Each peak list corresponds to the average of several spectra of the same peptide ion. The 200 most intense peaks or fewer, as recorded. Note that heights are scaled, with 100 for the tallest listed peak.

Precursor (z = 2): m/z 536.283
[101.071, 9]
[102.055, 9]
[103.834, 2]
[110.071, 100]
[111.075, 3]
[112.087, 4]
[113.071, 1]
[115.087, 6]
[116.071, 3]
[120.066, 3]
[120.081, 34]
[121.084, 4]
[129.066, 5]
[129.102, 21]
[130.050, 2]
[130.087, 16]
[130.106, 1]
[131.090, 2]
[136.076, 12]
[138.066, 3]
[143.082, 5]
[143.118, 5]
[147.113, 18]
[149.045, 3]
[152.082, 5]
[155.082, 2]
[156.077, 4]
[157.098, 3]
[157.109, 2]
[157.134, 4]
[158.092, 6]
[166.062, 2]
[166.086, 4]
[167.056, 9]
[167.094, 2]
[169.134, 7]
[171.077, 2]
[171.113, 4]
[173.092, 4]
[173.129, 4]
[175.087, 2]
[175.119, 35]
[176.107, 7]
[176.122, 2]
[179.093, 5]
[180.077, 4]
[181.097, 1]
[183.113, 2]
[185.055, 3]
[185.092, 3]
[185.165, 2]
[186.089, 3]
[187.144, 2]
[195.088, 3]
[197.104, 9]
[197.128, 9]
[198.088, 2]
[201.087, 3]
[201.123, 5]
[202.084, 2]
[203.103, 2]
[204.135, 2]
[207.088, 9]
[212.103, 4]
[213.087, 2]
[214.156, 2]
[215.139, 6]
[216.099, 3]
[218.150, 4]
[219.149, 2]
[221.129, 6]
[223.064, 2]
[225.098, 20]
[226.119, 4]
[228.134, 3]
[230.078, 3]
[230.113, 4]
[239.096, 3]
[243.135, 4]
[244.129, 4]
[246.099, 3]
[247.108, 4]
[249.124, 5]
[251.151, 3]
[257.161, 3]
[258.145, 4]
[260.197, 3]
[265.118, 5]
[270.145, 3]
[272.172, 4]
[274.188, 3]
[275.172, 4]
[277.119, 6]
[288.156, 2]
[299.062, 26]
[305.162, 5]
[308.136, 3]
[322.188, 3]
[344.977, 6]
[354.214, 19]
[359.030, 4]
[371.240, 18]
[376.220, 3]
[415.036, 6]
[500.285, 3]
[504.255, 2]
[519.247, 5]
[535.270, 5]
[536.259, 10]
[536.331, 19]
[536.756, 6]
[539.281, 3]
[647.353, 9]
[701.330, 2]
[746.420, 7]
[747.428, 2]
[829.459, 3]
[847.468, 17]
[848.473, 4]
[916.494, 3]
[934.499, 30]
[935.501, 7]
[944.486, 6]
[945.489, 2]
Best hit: HSTVFEPVR [0.99]
Calculated monoisotopic mass: 1070.5509 Da; Explained intensity: 50%; Cleavages seen: 8 of 8
Interpreted peaks: 175.119 = y1, 274.188 = y2, 371.240 = y3, 500.285 = y4, 647.353 = y5, 746.420 = y6, 847.468 = y7, 934.499 = y8, 225.098 = b2, 701.330 = b6, 157.109 = y1-H2O, 158.092 = y1-NH3, 257.161 = y2-NH3, 354.214 = y3-NH3, 829.459 = y7-H2O, 916.494 = y8-H2O, 207.088 = b2-H2O, 308.136 = b3-H2O, 197.104 = a2, 169.134 = PV-CO internal, 173.129 = TV-CO internal, 183.113 = TV-H2O internal, 197.128 = PV internal, 201.123 = TV internal, 249.124 = FE-CO internal, 270.145 = STV-H2O internal, 277.119 = FE internal, 288.156 = STV internal, 102.055 = Imm-E, 110.071 = Imm-H, 112.087 = Imm-R-NH3, 120.081 = Imm-F, 111.075 = Imm-H 13C, 121.084 = Imm-F 13C, 176.122 = y1 13C, 747.428 = y6 13C, 848.473 = y7 13C, 935.501 = y8 13C

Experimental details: The sample derives from Escherichia coli. Spectra were acquired by HCD fragmentation.